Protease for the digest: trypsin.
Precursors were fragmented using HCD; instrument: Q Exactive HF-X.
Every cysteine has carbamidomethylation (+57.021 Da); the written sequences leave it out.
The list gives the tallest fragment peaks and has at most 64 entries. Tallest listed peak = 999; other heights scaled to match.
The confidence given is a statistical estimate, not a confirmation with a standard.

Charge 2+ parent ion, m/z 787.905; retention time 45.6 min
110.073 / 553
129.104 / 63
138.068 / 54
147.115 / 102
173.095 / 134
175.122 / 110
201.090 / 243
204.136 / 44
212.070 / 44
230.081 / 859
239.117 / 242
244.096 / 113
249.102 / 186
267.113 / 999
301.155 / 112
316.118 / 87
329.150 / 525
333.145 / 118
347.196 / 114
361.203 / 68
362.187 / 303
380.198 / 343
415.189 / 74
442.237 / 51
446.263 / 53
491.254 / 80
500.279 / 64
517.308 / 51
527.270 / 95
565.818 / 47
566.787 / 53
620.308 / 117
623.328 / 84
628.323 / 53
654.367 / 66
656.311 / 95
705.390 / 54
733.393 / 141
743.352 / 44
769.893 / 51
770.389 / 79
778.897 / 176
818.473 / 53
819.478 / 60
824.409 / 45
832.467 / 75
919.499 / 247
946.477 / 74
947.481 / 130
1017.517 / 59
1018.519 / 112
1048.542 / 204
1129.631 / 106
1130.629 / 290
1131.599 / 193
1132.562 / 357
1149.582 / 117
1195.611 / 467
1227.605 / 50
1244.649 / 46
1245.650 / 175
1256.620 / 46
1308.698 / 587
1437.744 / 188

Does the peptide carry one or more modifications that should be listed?
Modifications to report: none.

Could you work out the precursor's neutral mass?
The value is 1573.795 Da, the product of (m/z − 1.00728) and 2.

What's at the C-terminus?
Arginine (R).

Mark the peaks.
175.122,y1
620.308,y5
733.393,y6
832.467,y7
919.499,y8
1048.542,y9
1195.611,y10
1308.698,y11
1437.744,y12
267.113,b2
380.198,b3
527.270,b4
656.311,b5
743.352,b6
249.102,b2-H2O
362.187,b3-H2O
824.409,b7-H2O
239.117,a2
778.897,precursor-H2O++
110.073,imm(H)

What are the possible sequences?
  HEIFESVINTTER	99%
Likely interfering peptide: AEDQPDVLTITADGK, 2+, precursor 786.90. Ions: y1 147.115, b2 201.090, y2 204.136, b3 316.118, y5 491.254, y7 705.390, y8 818.473, y11 1129.631